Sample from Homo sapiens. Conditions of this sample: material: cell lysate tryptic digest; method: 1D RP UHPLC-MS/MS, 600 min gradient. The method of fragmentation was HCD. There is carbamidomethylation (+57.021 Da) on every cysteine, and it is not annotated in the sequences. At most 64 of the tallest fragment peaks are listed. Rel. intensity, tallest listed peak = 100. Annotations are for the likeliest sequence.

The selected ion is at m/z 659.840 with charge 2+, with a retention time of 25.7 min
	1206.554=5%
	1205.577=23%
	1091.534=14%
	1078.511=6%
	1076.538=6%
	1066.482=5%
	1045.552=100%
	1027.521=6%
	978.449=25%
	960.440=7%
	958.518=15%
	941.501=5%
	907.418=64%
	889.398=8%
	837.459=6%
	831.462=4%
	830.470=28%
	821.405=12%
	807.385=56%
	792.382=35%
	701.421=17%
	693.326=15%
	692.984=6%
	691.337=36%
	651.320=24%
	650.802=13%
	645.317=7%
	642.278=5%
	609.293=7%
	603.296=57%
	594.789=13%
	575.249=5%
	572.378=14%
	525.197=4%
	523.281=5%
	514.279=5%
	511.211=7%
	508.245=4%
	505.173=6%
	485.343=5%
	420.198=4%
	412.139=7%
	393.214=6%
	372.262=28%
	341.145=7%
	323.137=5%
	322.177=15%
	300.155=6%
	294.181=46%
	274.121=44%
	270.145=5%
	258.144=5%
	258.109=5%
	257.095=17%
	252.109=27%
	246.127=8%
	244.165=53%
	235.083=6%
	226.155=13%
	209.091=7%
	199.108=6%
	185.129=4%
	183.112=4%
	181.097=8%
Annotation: y2+ +PK (244.17); y3+ +K (372.26); y4+ +I (485.34); y5+ +S (572.38); y6+ +E (701.42); y7+ +E (830.47); y8+ +Q (958.52); y9+ +S (1045.55); y9++ (523.28); y10+ +C (1205.58); y10++ (603.30); b2+ +IC (274.12); y2-H2O+ (226.16); y8-NH3+ (941.50); y9-H2O++ (514.28); y10-NH3++ (594.79); a2+ (246.13); parent-NH3++ (651.32); internal QE (258.11); internal CSQE (505.17)
Top hit: ICSQEESIKPK (99%)
PTMs: only the fixed ones
Calculated mass: 1317.6599 Da
Intensity explained: 46%
Cleavages seen: 9 of 10
Source protein: Eukaryotic translation initiation factor 3 subunit K (EIF3K, Q9UBQ5)
Species: Homo sapiens
Observed mass: 1317.665 Da
Residues the ladder does not order: P10-K11